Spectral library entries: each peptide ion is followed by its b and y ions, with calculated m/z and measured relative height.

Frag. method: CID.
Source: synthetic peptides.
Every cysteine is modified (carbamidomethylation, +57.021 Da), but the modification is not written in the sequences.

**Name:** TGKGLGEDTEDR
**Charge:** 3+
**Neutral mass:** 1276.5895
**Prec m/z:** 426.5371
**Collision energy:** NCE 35
Product m/z  Intensity  assignment
379.688  100.00  b8++
520.236  80.47  y4
419.188  63.43  y3
635.263  56.10  y5
322.174  48.78  b7++
643.341  46.34  b7
290.146  43.90  y2
318.135  34.16  y5++
260.622  31.71  y4++
588.778  29.27  y11++
457.277  26.83  b5
494.733  24.39  b10++
496.220  21.95  y9++
514.298  17.08  b6
560.267  17.08  y10++
758.368  17.08  b8
411.167  12.19  y7++
552.246  12.19  b11++
175.119  9.75  y1
287.171  9.75  b3
159.076  7.32  b2
344.193  4.88  b4
382.656  4.88  y6++
257.653  2.44  b6++

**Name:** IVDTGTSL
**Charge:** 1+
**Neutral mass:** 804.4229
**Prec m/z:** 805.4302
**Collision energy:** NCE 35
Product m/z  Intensity  assignment
674.336  100.00  b7
587.304  79.00  b6
593.278  43.99  y6
478.251  36.01  y5
692.346  32.01  y7
486.256  16.00  b5
429.234  10.00  b4
328.187  7.00  b3
377.203  2.00  y4
320.182  1.00  y3

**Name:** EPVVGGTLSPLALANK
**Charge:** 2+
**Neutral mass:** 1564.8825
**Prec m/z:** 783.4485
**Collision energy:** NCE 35
Product m/z  Intensity  assignment
813.483  100.00  y8
1141.658  91.99  y12
726.451  70.02  y7
926.567  43.99  y9
1084.636  37.99  y11
407.245  23.00  y8++
1027.615  23.00  y10
332.193  21.00  y3
445.277  21.00  y4
620.867  20.00  y13++
718.927  17.00  y15++
1240.726  17.00  y13
753.414  14.00  b8
516.314  13.00  y5
261.156  7.00  y2
840.446  7.00  b9
640.330  6.00  b7
670.401  6.00  y14++
1234.704  6.00  b13
425.239  5.00  b4
1121.620  5.00  b12
482.261  3.00  b5
1305.741  3.00  b14
1339.794  3.00  y14
326.171  2.00  b3
539.282  2.00  b6
629.398  2.00  y6
1050.583  2.00  b11
571.332  1.00  y12++

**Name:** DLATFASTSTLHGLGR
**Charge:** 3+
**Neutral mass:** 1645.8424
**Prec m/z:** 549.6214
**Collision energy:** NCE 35
Product m/z  Intensity  assignment
709.873  100.00  y14++
674.354  54.00  y13++
623.831  36.01  y12++
514.778  13.00  y10++
229.118  11.00  b2
300.155  6.00  b3
401.203  6.00  b4
402.246  4.00  y4
471.262  4.00  y9++
377.222  3.00  y7++
420.738  3.00  y8++
539.305  3.00  y5
619.309  2.00  b6

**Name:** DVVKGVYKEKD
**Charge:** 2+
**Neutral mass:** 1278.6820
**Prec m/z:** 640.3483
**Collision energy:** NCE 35
Product m/z  Intensity  assignment
573.830  100.00  b10++
582.835  36.01  y10++
838.430  33.01  y7
533.301  18.01  y9++
483.766  11.00  y8++
966.525  10.00  y8
682.341  8.00  y5
1018.557  8.00  b9
889.514  7.00  b8
519.277  5.00  y4
598.356  5.00  b6
215.103  4.00  b2
262.140  4.00  y2
314.171  4.00  b3
761.419  4.00  b7
391.182  3.00  y3
509.782  3.00  b9++
781.409  3.00  y6
499.287  2.00  b5
1065.594  2.00  y9
442.266  1.00  b4

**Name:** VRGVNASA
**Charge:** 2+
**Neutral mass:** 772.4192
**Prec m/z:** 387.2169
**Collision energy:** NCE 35
Product m/z  Intensity  assignment
342.693  100.00  b7++
597.347  35.01  b6
177.087  17.00  y2
684.379  15.00  b7
412.267  7.00  b4
526.310  7.00  b5
362.167  4.00  y4
248.124  3.00  y3
256.177  2.00  b2
299.177  2.00  b6++
518.257  2.00  y6

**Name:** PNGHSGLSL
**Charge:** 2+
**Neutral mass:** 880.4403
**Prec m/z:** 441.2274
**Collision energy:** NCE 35
Product m/z  Intensity  assignment
375.680  100.00  b8++
663.321  60.01  b7
219.134  52.98  y2
406.183  32.01  b4
392.701  28.00  y8++
750.353  27.00  b8
784.395  23.00  y8
332.218  20.00  y3
476.271  17.00  y5
670.352  16.00  y7
212.103  10.00  b2
493.215  10.00  b5
132.102  9.00  y1
389.239  8.00  y4
550.237  8.00  b6
335.680  6.00  y7++
269.124  2.00  b3
275.622  2.00  b6++
613.330  2.00  y6

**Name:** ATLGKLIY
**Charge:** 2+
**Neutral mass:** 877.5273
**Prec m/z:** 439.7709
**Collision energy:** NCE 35
Product m/z  Intensity  assignment
697.461  100.00  b7
706.450  62.01  y6
182.081  52.00  y1
593.366  36.01  y5
173.092  18.01  b2
353.729  18.01  y6++
404.252  7.00  y7++
584.377  7.00  b6
295.165  5.00  y2
349.234  5.00  b7++
268.676  3.00  y4++
286.176  2.00  b3
343.198  2.00  b4
408.249  2.00  y3
471.293  2.00  b5
536.344  2.00  y4
292.692  1.00  b6++

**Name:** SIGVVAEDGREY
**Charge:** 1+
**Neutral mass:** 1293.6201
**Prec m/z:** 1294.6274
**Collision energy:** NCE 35
Product m/z  Intensity  assignment
524.246  100.00  y4
1113.553  39.99  b11
984.511  33.01  b10
639.273  21.00  y5
1094.511  10.00  y10
839.353  7.00  y7
938.421  5.00  y8
1037.490  4.00  y9
1207.595  3.00  y11
467.225  2.00  y3
768.316  2.00  y6
771.388  2.00  b8
828.410  2.00  b9

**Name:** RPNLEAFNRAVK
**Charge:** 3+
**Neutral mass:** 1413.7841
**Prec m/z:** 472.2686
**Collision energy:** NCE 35
Product m/z  Intensity  assignment
634.847  100.00  b11++
585.312  28.00  b10++
403.238  25.00  y7++
610.331  23.00  b5
581.322  17.00  y10++
549.794  12.00  b9++
254.161  11.00  b2
368.204  11.00  b3
587.362  11.00  y5
681.368  11.00  b6
481.288  9.00  b4
734.431  7.00  y6
805.468  7.00  y7
147.113  6.00  y1
629.849  4.00  y11++
341.188  3.00  b6++
246.181  2.00  y2
305.669  2.00  b5++
317.218  1.00  y3
414.722  1.00  b7++

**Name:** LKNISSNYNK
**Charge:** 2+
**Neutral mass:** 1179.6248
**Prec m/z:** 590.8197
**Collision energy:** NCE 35
Product m/z  Intensity  assignment
939.453  100.00  y8
712.326  54.98  y6
534.278  27.00  y9++
825.410  26.00  y7
242.186  17.00  b2
469.313  13.00  b4
625.294  13.00  y5
356.229  11.00  b3
538.262  9.00  y4
1034.526  6.00  b9
556.345  5.00  b5
920.484  4.00  b8
424.219  3.00  y3
470.230  3.00  y8++
261.156  2.00  y2
517.767  2.00  b9++
643.377  2.00  b6
757.420  2.00  b7

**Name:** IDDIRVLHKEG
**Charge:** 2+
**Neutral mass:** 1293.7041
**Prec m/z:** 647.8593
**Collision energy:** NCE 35
Product m/z  Intensity  assignment
545.822  100.00  b9++
610.343  46.00  b10++
962.542  40.99  b8
476.290  35.01  y8++
533.804  28.00  y9++
591.317  25.00  y10++
825.483  25.00  b7
333.177  14.00  y3
481.775  13.00  b8++
470.236  12.00  y4
613.330  6.00  b5
583.320  5.00  y5
712.399  5.00  b6
344.145  3.00  b3
682.388  3.00  y6
838.489  3.00  y7
951.573  3.00  y8
419.748  2.00  y7++
457.229  2.00  b4
1066.600  2.00  y9
413.245  1.00  b7++
1090.637  1.00  b9

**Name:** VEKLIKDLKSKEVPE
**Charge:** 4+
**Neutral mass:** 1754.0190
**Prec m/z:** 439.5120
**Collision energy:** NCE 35
Product m/z  Intensity  assignment
504.312  100.00  b13+++
465.269  98.00  y8++
413.755  96.00  b7++
536.663  60.99  b14+++
552.657  35.01  y14+++
428.275  18.99  b11+++
245.113  18.01  y2
509.643  16.00  y13+++
357.213  13.00  b3
534.345  11.00  b9++
391.556  7.00  y10+++
688.351  7.00  y6
229.118  6.00  b2
641.908  6.00  b11++
706.430  6.00  b12++
148.060  4.00  y1
470.297  4.00  b4
577.861  4.00  b10++
583.381  4.00  b5
755.964  4.00  b13++
471.289  3.00  b12+++
522.782  3.00  y9++
586.830  3.00  y10++
643.372  2.00  y11++
699.914  2.00  y12++
711.476  2.00  b6
344.182  1.00  y3
344.679  1.00  y6++
385.576  1.00  b10+++
408.727  1.00  y7++
601.319  1.00  y5
826.503  1.00  b7

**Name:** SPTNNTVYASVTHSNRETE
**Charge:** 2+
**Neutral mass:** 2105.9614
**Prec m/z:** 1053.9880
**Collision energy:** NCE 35
Product m/z  Intensity  assignment
1393.634  100.00  y12
973.433  85.99  y8
1159.534  64.01  y10
1230.571  56.98  y11
872.386  52.98  y7
961.946  50.98  y17++
980.461  48.00  b18++
735.327  43.99  y6
911.422  31.01  y16++
1492.703  23.00  y13
1072.502  20.00  y9
1372.649  20.00  b13
697.321  18.01  y12++
1010.472  16.00  y18++
865.416  15.00  b16++
929.938  15.00  b17++
648.295  13.00  y5
1593.750  13.00  y14
797.379  12.00  y14++
854.400  12.00  y15++
1573.724  11.00  b15
1459.681  7.00  b14
534.252  6.00  y4
580.271  6.00  y10++
948.442  6.00  b9
1035.474  6.00  b10
514.226  5.00  b5
714.342  5.00  b7
615.273  4.00  b6
877.405  4.00  b8
1134.543  4.00  b11
1235.590  4.00  b12
1707.793  4.00  y15
787.366  3.00  b15++
1821.836  3.00  y16
400.183  2.00  b4
536.755  2.00  y9++
686.828  2.00  b13++
730.344  2.00  b14++
746.855  2.00  y13++
1922.884  1.00  y17